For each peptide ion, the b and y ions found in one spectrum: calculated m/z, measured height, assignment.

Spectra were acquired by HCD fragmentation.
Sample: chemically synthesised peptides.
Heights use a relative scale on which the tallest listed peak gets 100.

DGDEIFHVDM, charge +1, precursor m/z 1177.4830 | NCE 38
mz 288.083 abund 100 b3
mz 417.125 abund 99 b4
mz 173.056 abund 26 b2
mz 530.209 abund 21 b5
mz 501.213 abund 16 y4
mz 814.337 abund 12 b7
mz 677.278 abund 6 b6
mz 265.085 abund 5 y2
mz 648.281 abund 3 y5

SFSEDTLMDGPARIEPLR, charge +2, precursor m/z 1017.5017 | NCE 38
mz 504.801 abund 100 y9²⁺
mz 175.119 abund 25 y1
mz 385.256 abund 25 y3
mz 734.901 abund 12 y13²⁺
mz 235.108 abund 8 b2
mz 627.382 abund 7 y5
mz 1008.595 abund 5 y9
mz 514.298 abund 4 y4
mz 322.140 abund 3 b3
mz 667.257 abund 2 b6
mz 792.414 abund 2 y14²⁺
mz 562.315 abund 1 y10²⁺
mz 566.209 abund 1 b5
mz 684.377 abund 1 y12²⁺
mz 451.182 abund 1 b4
mz 627.835 abund 1 y11²⁺
mz 288.203 abund 1 y2
mz 900.451 abund 1 y16²⁺
mz 1407.621 abund 1 b13
mz 780.341 abund 1 b7
mz 1026.408 abund 1 b9
mz 1649.748 abund 1 b15

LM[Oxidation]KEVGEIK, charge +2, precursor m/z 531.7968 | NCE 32
mz 802.467 abund 100 y7
mz 475.255 abund 70 y8²⁺
mz 260.197 abund 59 y2
mz 147.113 abund 49 y1
mz 674.372 abund 48 y6
mz 261.127 abund 36 b2
mz 545.329 abund 30 y5
mz 446.261 abund 24 y4
mz 401.737 abund 20 y7²⁺
mz 518.264 abund 8 b4
mz 949.502 abund 6 y8
mz 617.333 abund 5 b5
mz 389.222 abund 5 b3
mz 916.481 abund 4 b8
mz 458.744 abund 1 b8²⁺

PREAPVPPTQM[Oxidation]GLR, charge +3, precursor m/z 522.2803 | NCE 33
mz 650.362 abund 100 b6
mz 458.239 abund 88 y8²⁺
mz 276.150 abund 35 b5²⁺
mz 818.419 abund 33 y7
mz 454.241 abund 29 b4
mz 409.713 abund 16 y7²⁺
mz 915.472 abund 12 y8
mz 551.294 abund 8 b5
mz 721.366 abund 7 y6
mz 374.211 abund 5 b7²⁺
mz 620.318 abund 4 y5
mz 175.119 abund 4 y1
mz 227.624 abund 4 b4²⁺
mz 325.685 abund 3 b6²⁺
mz 254.161 abund 3 b2
mz 492.260 abund 3 y4
mz 383.204 abund 2 b3
mz 345.224 abund 2 y3
mz 361.187 abund 1 y6²⁺
mz 747.415 abund 1 b7
mz 422.737 abund 1 b8²⁺
mz 288.203 abund 1 y2

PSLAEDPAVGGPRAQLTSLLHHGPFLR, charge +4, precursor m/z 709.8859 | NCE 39
mz 589.346 abund 100 y5
mz 726.405 abund 86 y6
mz 185.092 abund 83 b2
mz 1112.627 abund 44 y21²⁺
mz 175.119 abund 42 y1
mz 863.464 abund 37 y7
mz 363.706 abund 37 y6²⁺
mz 298.176 abund 33 b3
mz 532.324 abund 24 y4
mz 432.235 abund 23 y7²⁺
mz 979.048 abund 23 y18²⁺
mz 742.087 abund 22 y21³⁺
mz 613.283 abund 13 b6
mz 976.548 abund 12 y8
mz 369.213 abund 12 b4
mz 1028.582 abund 11 y19²⁺
mz 1064.100 abund 8 y20²⁺
mz 545.319 abund 7 y9²⁺
mz 288.203 abund 6 y2
mz 850.447 abund 6 b25³⁺
mz 498.256 abund 5 b5
mz 950.537 abund 5 y17²⁺
mz 1176.664 abund 5 y10
mz 1277.711 abund 5 y11
mz 1234.661 abund 4 y23²⁺
mz 780.429 abund 4 y22³⁺
mz 1089.632 abund 4 y9
mz 1270.180 abund 4 y24²⁺
mz 488.777 abund 3 y8²⁺
mz 1170.140 abund 3 y22²⁺
mz 874.452 abund 3 b18²⁺
mz 704.380 abund 2 b21³⁺
mz 435.271 abund 2 y3
mz 588.835 abund 2 y10²⁺

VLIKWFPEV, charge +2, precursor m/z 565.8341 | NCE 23
mz 918.508 abund 100 y7
mz 787.487 abund 88 b6
mz 344.182 abund 74 y3
mz 213.160 abund 71 b2
mz 1013.582 abund 50 b8
mz 805.424 abund 26 y6
mz 118.086 abund 24 y1
mz 507.295 abund 22 b8²⁺
mz 442.773 abund 16 b7²⁺
mz 1031.592 abund 12 y8
mz 640.418 abund 10 b5
mz 491.250 abund 9 y4
mz 326.244 abund 8 b3
mz 516.300 abund 7 y8²⁺
mz 677.329 abund 5 y5
mz 884.539 abund 4 b7
mz 454.339 abund 4 b4
mz 247.129 abund 4 y2
mz 459.758 abund 3 y7²⁺
mz 394.247 abund 2 b6²⁺

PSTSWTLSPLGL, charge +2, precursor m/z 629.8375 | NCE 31
mz 399.260 abund 100 y4
mz 486.292 abund 82 y5
mz 189.123 abund 65 y2
mz 132.102 abund 42 y1
mz 860.415 abund 23 b8
mz 185.092 abund 17 b2
mz 302.207 abund 9 y3
mz 559.251 abund 8 b5
mz 373.172 abund 7 b4
mz 773.383 abund 6 b7
mz 660.299 abund 6 b6

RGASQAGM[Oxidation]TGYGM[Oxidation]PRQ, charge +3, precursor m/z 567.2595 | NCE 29
mz 604.287 abund 100 y5
mz 628.316 abund 93 b7
mz 824.372 abund 64 y7
mz 400.230 abund 60 y3
mz 767.350 abund 50 y6
mz 925.420 abund 44 y8
mz 500.258 abund 39 b5
mz 571.295 abund 38 b6
mz 314.662 abund 33 b7²⁺
mz 775.352 abund 29 b8
mz 933.421 abund 23 b10
mz 388.179 abund 23 b8²⁺
mz 286.151 abund 21 b6²⁺
mz 547.266 abund 13 y4
mz 438.703 abund 12 b9²⁺
mz 384.179 abund 12 y6²⁺
mz 463.213 abund 11 y8²⁺
mz 467.214 abund 10 b10²⁺
mz 876.399 abund 8 b9
mz 577.256 abund 6 b12²⁺
mz 536.731 abund 6 y9²⁺
mz 372.199 abund 5 b4
mz 147.076 abund 4 y1
mz 250.632 abund 4 b5²⁺
mz 412.690 abund 4 y7²⁺
mz 1153.505 abund 3 b12
mz 777.351 abund 3 b15²⁺
mz 1072.455 abund 3 y9
mz 1129.476 abund 3 y10
mz 548.746 abund 3 b11²⁺
mz 200.619 abund 3 y3²⁺
mz 285.167 abund 2 b3
mz 274.136 abund 2 y4²⁺
mz 1096.484 abund 2 b11
mz 302.647 abund 2 y5²⁺
mz 303.178 abund 2 y2